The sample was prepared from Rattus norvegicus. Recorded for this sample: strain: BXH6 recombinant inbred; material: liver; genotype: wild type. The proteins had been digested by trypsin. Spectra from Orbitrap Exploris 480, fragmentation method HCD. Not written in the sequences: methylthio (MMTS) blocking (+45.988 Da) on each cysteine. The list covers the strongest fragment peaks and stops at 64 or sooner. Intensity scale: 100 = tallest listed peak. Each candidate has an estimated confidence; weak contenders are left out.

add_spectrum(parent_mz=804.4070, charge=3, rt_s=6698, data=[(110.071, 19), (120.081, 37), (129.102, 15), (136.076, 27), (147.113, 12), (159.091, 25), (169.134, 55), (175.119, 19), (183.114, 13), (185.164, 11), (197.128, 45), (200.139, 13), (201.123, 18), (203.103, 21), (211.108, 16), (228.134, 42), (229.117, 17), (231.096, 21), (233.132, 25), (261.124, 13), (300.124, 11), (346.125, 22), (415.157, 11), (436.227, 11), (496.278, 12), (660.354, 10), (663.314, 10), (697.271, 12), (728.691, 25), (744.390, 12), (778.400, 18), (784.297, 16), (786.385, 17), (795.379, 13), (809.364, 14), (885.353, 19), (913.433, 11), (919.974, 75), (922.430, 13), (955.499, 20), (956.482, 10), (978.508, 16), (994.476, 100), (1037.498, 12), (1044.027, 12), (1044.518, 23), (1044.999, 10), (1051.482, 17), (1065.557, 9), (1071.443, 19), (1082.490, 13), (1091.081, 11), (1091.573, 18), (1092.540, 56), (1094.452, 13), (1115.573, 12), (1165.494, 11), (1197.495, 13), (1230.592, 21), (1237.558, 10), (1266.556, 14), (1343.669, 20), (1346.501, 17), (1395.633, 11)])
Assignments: {"imm. H": 110.071, "imm. F": 120.081, "y1": 175.119, "a2": 200.139, "b2-NH3": 211.108, "b2": 228.134, "int(PVC)": 346.125, "y3": 436.227, "int(PADLV)": 496.278, "y19+++": 728.691, "y13++": 778.400, "y16++": 919.974, "y8": 978.508, "y17++": 994.476, "y18++": 1044.027, "b10-NH3": 1051.482, "y19++": 1092.540, "y9": 1115.573, "y10": 1230.592, "y11": 1343.669}
ID: INPVCPADLVIDHSIQVDFNR
Conf.: 0.99
Molecular formula: C105H167N29O32S2
Calculated monoisotopic mass: 2410.1773 Da
Cleavages seen: 11 of 20
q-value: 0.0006
Source protein: Aconitase 1 (Aco1, A0A8I5ZLC2)
Position in protein: 114-134
Organism: Rattus norvegicus
Residues whose order the peaks leave open: I1-N2, P6-D8, L9-V10, S14-D18, F19-N20